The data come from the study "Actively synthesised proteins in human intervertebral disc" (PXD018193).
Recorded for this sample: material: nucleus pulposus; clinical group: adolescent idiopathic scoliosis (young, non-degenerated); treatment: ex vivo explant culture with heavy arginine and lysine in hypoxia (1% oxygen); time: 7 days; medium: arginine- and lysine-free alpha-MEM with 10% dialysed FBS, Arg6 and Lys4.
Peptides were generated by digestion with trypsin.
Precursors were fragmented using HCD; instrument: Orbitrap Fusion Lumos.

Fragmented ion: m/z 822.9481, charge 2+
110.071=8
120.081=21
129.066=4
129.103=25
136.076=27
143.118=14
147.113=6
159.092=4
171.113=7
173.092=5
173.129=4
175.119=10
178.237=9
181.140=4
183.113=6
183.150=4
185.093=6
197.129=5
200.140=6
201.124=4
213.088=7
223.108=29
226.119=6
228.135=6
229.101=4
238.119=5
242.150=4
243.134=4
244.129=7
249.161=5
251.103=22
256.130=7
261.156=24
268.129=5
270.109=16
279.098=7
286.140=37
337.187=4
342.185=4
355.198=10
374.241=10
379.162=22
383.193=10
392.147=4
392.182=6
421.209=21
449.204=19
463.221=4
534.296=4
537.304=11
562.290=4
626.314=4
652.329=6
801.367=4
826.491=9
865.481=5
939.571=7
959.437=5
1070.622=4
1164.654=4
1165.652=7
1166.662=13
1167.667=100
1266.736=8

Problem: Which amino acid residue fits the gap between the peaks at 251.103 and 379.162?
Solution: The peaks are 128.059 apart, matching glutamine (Q) with residue mass 128.059.

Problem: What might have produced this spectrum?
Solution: SYQVPMLAQLSVFR(+6.02) [firm, 99%]

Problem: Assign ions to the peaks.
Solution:
181.140 y1
826.491 y7
939.571 y8
1070.622 y9
1167.667 y10
1266.736 y11
251.103 b2
379.162 b3
223.108 a2
342.185 internal-PML
120.081 immonium F
136.076 immonium Y

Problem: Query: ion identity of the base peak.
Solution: It is y10 at m/z 1167.667: the last 10 residues (PMLAQLSVFR), charge 1+.

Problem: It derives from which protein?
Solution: Glia-derived nexin (SERPINE2, P07093), residues 214 to 227.

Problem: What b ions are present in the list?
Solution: b2 and b3.

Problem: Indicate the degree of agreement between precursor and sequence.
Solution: A theoretical m/z of 822.9473 puts the error at +1.0 ppm.